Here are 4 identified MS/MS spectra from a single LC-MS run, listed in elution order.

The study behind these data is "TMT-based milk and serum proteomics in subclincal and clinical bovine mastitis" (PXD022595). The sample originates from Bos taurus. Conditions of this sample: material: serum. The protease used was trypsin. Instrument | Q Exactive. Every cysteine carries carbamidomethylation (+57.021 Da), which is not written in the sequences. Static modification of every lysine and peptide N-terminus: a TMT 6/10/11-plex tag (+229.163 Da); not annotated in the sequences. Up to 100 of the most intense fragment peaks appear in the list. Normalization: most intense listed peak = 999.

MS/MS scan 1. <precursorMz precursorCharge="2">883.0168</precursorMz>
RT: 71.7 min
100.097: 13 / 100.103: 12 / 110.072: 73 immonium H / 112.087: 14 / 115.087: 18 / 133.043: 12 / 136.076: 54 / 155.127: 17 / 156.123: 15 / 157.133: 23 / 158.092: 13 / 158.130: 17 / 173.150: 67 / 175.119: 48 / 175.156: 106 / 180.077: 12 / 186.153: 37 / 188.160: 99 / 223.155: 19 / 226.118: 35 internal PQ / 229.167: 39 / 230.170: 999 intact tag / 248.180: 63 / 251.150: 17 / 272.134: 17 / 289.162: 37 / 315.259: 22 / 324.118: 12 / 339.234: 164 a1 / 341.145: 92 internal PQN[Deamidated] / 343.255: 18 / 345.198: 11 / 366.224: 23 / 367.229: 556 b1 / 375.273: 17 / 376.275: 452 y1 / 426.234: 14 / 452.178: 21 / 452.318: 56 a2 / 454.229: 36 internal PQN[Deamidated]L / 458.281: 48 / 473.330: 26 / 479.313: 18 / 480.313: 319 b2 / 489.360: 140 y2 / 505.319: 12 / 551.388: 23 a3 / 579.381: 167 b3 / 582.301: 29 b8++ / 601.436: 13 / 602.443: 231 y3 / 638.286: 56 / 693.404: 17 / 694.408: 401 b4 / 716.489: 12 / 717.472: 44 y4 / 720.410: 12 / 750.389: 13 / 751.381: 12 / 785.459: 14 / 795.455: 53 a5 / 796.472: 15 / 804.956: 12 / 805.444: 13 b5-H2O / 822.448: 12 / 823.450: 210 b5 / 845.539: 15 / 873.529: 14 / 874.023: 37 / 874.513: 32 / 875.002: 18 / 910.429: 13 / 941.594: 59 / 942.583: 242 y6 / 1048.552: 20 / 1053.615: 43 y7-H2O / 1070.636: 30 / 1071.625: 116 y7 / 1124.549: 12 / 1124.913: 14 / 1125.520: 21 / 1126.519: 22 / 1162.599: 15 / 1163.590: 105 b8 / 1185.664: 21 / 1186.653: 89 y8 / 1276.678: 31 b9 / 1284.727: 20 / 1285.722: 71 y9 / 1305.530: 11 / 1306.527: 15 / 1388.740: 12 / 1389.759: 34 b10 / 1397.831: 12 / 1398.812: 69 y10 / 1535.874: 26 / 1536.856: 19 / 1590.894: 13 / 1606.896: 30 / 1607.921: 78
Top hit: HLVDEPQN[Deamidated]LIK
P(correct): 0.95

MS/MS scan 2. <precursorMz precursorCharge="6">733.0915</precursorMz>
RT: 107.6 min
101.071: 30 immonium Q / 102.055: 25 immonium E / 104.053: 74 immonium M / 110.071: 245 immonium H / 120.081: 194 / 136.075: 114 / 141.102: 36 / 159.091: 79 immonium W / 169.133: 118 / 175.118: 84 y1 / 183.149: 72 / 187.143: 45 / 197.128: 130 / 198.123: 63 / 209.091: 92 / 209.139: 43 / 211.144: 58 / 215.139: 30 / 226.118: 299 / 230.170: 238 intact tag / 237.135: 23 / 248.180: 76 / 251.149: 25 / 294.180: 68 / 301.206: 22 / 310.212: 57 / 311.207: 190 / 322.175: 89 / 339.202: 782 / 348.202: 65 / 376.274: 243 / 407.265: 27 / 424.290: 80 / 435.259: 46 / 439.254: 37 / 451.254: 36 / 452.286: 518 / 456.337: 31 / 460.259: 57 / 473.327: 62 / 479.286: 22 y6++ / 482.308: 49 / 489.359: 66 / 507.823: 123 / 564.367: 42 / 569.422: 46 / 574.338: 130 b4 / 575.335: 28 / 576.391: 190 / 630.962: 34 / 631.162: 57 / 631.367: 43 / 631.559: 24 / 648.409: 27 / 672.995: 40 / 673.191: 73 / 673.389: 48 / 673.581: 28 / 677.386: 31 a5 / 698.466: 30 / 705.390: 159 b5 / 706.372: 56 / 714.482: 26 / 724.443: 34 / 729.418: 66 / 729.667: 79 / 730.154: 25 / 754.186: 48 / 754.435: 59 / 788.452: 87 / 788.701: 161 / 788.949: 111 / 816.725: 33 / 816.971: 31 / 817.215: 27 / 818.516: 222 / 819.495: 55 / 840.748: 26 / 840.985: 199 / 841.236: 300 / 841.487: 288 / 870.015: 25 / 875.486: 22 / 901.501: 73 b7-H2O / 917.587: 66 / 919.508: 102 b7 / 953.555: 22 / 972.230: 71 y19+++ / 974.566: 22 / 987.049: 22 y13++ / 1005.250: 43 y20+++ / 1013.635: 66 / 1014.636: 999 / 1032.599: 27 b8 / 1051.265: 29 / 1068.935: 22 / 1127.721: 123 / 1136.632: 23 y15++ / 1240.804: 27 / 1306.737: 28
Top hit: SLSGMLTLPLHVGEKVWLEAKVETEKPEQAR at M+1
P(correct): 0.90

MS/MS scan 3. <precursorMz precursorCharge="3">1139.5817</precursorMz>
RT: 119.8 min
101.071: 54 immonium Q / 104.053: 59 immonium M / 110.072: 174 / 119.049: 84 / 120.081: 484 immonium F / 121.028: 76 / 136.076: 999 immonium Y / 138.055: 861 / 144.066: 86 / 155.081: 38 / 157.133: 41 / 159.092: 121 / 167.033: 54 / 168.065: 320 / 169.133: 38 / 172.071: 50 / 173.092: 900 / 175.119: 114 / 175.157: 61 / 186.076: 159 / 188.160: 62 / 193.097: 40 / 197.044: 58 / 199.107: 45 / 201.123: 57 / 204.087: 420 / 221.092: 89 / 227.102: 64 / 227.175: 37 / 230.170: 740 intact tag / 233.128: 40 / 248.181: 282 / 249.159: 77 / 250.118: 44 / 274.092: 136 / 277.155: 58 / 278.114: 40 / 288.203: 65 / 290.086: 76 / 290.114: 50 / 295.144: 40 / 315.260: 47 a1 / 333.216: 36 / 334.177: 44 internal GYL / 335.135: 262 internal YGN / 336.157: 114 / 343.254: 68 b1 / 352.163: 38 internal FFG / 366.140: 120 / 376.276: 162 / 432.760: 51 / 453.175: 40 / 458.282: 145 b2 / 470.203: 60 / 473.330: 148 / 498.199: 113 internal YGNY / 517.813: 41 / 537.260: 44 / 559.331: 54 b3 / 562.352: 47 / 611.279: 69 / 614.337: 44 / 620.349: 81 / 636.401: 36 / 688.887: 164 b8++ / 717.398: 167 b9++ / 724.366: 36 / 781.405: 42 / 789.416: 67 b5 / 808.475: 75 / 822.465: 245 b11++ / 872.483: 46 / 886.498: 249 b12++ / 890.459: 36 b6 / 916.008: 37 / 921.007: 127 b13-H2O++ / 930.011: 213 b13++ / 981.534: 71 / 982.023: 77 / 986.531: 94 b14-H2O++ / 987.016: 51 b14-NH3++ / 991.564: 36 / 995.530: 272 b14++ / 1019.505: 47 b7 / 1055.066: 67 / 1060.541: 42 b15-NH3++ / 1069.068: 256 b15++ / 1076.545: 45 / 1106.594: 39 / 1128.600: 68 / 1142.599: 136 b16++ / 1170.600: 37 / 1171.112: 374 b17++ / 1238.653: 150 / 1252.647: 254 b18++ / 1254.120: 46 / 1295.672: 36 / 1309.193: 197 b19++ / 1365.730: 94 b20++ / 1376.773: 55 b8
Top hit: LDTTETEKGPIQSMFFGYLLYGNYP[Oxidation]G at M+1
P(correct): 0.99

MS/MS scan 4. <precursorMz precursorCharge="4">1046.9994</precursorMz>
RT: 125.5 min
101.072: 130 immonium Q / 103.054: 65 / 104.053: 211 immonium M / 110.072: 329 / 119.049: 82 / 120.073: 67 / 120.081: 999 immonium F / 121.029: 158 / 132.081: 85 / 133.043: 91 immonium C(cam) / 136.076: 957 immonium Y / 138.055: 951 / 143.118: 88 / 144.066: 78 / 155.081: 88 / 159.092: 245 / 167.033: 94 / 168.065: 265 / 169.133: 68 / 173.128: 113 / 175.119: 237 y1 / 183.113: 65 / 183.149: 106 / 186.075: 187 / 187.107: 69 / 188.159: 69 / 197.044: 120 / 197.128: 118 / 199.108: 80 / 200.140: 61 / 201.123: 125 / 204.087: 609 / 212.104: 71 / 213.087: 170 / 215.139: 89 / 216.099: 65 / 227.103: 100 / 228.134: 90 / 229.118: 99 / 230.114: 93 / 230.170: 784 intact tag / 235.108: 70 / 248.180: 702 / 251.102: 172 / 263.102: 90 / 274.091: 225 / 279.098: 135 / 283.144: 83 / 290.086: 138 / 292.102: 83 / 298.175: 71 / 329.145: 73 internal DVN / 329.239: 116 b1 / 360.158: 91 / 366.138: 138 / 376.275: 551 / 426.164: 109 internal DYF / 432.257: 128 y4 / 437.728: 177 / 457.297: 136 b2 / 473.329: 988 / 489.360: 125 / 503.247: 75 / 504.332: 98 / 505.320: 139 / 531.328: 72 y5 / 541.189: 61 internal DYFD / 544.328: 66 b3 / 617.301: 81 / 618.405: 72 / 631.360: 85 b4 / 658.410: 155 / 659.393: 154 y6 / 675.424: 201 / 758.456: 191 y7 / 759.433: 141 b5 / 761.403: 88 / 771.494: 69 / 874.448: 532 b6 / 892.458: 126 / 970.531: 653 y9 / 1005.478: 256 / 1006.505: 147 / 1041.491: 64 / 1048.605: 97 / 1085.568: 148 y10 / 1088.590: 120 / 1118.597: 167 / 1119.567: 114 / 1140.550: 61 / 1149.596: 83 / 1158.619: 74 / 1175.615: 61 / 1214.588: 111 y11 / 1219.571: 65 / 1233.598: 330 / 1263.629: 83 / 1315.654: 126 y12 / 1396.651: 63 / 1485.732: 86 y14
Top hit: VQSSQDM[Oxidation]LDYFDFIYDVNLCGLTEDPDVQVSGIR at M+1
P(correct): 0.85
Runners-up: VQSSQDM[Oxidation]LDYFDFIYDVN[Deamidated]LCGLTEDPDVQVSGIR, 0.05
A deamidated peptide is hard to tell from a heavier isotope of the unmodified one.